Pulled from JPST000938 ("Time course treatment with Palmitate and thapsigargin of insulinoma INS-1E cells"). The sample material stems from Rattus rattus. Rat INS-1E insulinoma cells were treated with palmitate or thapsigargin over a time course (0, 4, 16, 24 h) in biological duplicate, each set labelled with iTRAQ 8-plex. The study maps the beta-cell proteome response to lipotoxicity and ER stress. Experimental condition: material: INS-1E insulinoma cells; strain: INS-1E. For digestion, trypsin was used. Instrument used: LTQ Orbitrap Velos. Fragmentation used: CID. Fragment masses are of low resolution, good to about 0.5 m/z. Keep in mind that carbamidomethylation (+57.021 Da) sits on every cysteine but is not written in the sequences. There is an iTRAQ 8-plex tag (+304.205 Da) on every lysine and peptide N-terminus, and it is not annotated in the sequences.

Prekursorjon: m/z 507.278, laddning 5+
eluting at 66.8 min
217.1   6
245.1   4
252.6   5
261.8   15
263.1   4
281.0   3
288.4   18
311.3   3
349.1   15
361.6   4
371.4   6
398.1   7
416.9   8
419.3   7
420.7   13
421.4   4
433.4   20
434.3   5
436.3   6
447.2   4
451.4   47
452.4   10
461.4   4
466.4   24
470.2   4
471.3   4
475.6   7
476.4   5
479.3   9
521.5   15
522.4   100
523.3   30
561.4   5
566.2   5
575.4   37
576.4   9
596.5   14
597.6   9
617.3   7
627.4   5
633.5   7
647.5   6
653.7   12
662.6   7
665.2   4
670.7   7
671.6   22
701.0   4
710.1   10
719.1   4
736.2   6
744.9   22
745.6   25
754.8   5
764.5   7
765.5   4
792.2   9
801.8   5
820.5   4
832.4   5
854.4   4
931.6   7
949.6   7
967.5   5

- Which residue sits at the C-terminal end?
  Lysine, K.

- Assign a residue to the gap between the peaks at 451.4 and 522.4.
  Taking the difference yields 71.0, in agreement with alanine (A), residue mass 71.0.

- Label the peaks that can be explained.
  261.8 -> y2²⁺; 288.4 -> b3²⁺; 433.4 -> b1; 451.4 -> y1; 452.4 -> y1 M+1; 466.4 -> b6²⁺; 522.4 -> y2; 523.3 -> y2 M+1; 575.4 -> b3; 576.4 -> b3 M+1; 596.5 -> b8²⁺; 671.6 -> y9²⁺; 744.9 -> y10²⁺; 792.2 -> b11²⁺; 832.4 -> b5; 931.6 -> b6

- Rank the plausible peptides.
  QAAPCVLFFDELDSIAK [99%]

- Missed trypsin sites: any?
  Zero missed sites.